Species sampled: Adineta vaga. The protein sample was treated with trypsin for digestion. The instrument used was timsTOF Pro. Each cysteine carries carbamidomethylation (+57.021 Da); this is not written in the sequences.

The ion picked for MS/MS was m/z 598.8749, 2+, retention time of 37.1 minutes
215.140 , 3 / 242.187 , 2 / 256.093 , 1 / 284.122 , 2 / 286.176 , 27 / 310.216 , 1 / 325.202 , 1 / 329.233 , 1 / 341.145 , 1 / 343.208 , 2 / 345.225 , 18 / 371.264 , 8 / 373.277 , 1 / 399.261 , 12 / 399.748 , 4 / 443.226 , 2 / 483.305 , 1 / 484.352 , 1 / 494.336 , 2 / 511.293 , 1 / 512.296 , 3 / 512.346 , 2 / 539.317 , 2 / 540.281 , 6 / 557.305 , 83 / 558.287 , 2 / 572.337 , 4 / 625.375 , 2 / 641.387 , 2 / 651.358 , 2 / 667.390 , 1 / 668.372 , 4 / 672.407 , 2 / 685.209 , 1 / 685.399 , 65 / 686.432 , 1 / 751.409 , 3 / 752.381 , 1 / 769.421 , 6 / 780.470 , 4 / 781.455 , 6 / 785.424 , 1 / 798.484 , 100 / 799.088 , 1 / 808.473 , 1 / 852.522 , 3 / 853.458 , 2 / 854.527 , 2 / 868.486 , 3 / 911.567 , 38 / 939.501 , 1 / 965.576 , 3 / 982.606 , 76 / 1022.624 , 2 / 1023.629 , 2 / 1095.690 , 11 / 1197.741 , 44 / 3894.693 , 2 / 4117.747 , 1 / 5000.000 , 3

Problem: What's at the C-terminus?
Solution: R (arginine).

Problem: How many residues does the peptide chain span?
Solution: 11 residues.

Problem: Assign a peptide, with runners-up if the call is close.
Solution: {"TLAIIKPDAVR": "very high, 99%"}

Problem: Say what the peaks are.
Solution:
* 215.140 = b(2)
* 242.187 = internal IK
* 284.122 = internal PDA
* 286.176 = b(3)
* 345.225 = y(3)
* 371.264 = a(4)
* 399.261 = b(4)
* 399.748 = y(7)++
* 443.226 = y(4)-NH3
* 484.352 = a(5)
* 494.336 = b(5)-H2O
* 512.346 = b(5)
* 540.281 = y(5)-NH3
* 557.305 = y(5)
* 667.390 = y(6)-H2O
* 668.372 = y(6)-NH3
* 685.399 = y(6)
* 780.470 = y(7)-H2O
* 781.455 = y(7)-NH3
* 798.484 = y(7)
* 852.522 = b(8)
* 911.567 = y(8)
* 965.576 = y(9)-NH3
* 982.606 = y(9)
* 1022.624 = b(10)
* 1023.629 = b(10) iso1
* 1095.690 = y(10)